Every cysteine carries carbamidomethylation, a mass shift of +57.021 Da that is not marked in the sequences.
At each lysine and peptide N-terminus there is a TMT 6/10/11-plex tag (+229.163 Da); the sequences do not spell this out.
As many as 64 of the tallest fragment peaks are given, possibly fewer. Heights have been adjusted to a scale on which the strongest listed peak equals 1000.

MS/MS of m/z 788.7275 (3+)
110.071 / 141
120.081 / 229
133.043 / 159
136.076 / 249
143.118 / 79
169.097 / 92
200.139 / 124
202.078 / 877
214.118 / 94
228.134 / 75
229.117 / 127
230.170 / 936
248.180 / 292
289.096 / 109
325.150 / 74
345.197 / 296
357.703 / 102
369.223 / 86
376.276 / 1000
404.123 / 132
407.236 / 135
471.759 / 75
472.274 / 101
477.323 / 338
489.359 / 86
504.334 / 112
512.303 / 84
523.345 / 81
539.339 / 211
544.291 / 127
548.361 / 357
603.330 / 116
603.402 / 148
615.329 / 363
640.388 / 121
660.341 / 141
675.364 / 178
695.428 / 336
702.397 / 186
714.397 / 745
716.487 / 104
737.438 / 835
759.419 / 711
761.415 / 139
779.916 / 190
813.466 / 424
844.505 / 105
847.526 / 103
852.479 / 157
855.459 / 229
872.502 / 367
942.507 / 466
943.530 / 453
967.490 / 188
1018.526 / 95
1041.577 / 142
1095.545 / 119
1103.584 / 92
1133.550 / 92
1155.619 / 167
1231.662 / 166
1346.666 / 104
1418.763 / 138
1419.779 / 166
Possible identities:
* TTGGGVGIACGADYCFATK - almost certain, 99%
Chemical formula: C96[13C]8H164N24[15N]2O32S2
Calculated mass: 2363.1655 Da
Error: -2.1 ppm
Backbone bonds with an ion: 11 of 18
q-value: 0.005
Observed mass: 2363.161 Da
Stretches of unproven order: T1-G5, A9-A12
Annotation: 120.081 [imm(F)], 133.043 [imm(C(cam))], 136.076 [imm(Y)], 214.118 [GGV internal], 230.170 [cleaved tag], 289.096 [ACG internal], 376.276 [y1], 404.123 [CGAD internal], 477.323 [y2], 548.361 [y3], 603.330 [b5], 695.428 [y4], 702.397 [b6], 759.419 [b7], 844.505 [a8], 855.459 [y5], 872.502 [b8], 1018.526 [y6], 1133.550 [y7], 1346.666 [b13]

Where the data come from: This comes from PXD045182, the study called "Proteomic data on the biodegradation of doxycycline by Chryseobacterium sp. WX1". In terms of species, the sample is from Chryseobacterium sp. P567. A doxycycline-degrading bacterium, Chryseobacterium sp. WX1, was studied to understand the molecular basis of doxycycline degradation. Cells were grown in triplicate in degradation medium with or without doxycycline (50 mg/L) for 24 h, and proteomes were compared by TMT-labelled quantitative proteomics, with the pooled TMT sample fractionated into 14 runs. The proteins had been digested by trypsin. Acquisition: HCD on Orbitrap Exploris 480.